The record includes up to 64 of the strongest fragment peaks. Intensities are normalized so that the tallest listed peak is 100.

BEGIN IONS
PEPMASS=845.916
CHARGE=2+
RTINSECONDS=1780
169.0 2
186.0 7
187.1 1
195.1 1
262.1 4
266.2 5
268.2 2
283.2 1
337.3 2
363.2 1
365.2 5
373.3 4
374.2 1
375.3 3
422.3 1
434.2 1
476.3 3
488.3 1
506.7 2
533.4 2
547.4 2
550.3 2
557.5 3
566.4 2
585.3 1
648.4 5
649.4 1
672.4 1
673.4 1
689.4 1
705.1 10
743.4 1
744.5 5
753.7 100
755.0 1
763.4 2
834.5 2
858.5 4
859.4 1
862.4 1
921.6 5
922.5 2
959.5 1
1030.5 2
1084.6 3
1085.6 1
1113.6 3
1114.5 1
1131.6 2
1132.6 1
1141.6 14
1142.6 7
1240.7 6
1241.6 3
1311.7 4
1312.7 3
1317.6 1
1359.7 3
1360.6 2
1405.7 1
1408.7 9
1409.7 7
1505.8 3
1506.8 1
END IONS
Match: ANPPAVGYSADTATLDK
Probability: 99%
Explained intensity: 77%
Precursor neutral mass: 1689.817 Da
Peak assignments:
m/z 262.1: y2
m/z 375.3: y3
m/z 476.3: y4
m/z 547.4: y5
m/z 648.4: y6
m/z 763.4: y7
m/z 921.6: y9
m/z 1084.6: y10
m/z 1141.6: y11
m/z 1240.7: y12
m/z 1311.7: y13
m/z 1408.7: y14
m/z 705.1: y14²⁺
m/z 1505.8: y15
m/z 753.7: y15²⁺
m/z 186.0: b2
m/z 744.5: y15-H2O²⁺
m/z 169.0: b2-NH3
m/z 266.2: b3-NH3
m/z 649.4: y6 M+1
m/z 922.5: y9 M+1
m/z 1085.6: y10 M+1
m/z 1142.6: y11 M+1
m/z 1241.6: y12 M+1
m/z 1312.7: y13 M+1
m/z 1409.7: y14 M+1
m/z 1506.8: y15 M+1

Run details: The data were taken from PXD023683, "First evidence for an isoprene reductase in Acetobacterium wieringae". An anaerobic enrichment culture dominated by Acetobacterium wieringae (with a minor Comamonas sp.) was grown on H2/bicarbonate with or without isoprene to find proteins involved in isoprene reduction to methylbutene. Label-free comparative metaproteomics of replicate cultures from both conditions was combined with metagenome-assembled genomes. Sample details: organism: enrichment culture (Acetobacterium wieringae and Comamonas sp.); material: cells; medium: H2/bicarbonate minimal medium; treatment: isoprene; time: 10 days. Digestion of the proteins employed trypsin. The instrument in this experiment was Orbitrap Fusion Lumos; ions were fragmented by HCD. Expect fragment mass errors of up to 0.5 m/z.